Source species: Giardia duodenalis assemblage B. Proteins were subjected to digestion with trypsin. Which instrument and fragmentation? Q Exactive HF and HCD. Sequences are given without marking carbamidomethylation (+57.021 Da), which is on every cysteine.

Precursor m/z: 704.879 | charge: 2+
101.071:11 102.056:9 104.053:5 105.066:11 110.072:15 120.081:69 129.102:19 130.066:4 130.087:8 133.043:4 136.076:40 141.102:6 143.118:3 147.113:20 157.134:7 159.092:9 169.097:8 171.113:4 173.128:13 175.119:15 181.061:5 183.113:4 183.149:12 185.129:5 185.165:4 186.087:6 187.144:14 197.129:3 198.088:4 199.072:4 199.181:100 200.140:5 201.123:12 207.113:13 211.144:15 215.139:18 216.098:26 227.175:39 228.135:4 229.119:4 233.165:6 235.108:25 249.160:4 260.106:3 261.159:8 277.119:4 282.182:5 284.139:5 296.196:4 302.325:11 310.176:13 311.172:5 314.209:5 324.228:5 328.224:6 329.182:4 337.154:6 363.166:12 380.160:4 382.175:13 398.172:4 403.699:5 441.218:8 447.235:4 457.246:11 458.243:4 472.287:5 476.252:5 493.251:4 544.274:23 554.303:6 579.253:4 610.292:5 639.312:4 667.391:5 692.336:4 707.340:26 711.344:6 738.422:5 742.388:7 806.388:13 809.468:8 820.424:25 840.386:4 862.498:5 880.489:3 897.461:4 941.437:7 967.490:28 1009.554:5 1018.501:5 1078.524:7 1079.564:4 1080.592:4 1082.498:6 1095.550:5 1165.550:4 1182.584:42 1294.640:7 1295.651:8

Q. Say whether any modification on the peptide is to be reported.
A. No, none to report.

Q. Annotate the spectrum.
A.
| m/z | ion |
|---|---|
| 147.11 | y1 +K |
| 310.18 | y2 +Y |
| 457.25 | y3 +F |
| 544.27 | y4 +S |
| 707.34 | y5 +Y |
| 820.42 | y6 +L |
| 967.49 | y7 +F |
| 1095.55 | y8 +Q |
| 1182.58 | y9 +S |
| 227.18 | b2 +LL |
| 314.21 | b3 +S |
| 129.10 | y1-H2O |
| 130.09 | y1-NH3 |
| 1078.52 | y8-NH3 |
| 1165.55 | y9-NH3 |
| 296.20 | b3-H2O |
| 199.18 | a2 |
| 173.13 | int. LS-CO |
| 183.11 | int. LS-H2O |
| 198.09 | int. SQ-H2O |
| 201.12 | int. LS |
| 216.10 | int. SQ |
| 233.17 | int. FL-CO |
| 261.16 | int. FL |
| 311.17 | int. LSQ-H2O |
| 329.18 | int. LSQ |
| 363.17 | int. SQF |
| 380.16 | int. YSF-H2O |
| 398.17 | int. YSF |
| 476.25 | int. LSQF |
| 101.07 | imm Q |
| 120.08 | imm F |
| 136.08 | imm Y |

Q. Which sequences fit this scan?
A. LLSQFLYSFYK, 0.99
Another precursor seems to contribute: YAFLPLLGQDNAAALIHER (3+, m/z 704.71): y1 175.12, b2 235.11, b3 382.18, y3 441.22, y4 554.30, y5 667.39, y6 738.42, y7 809.47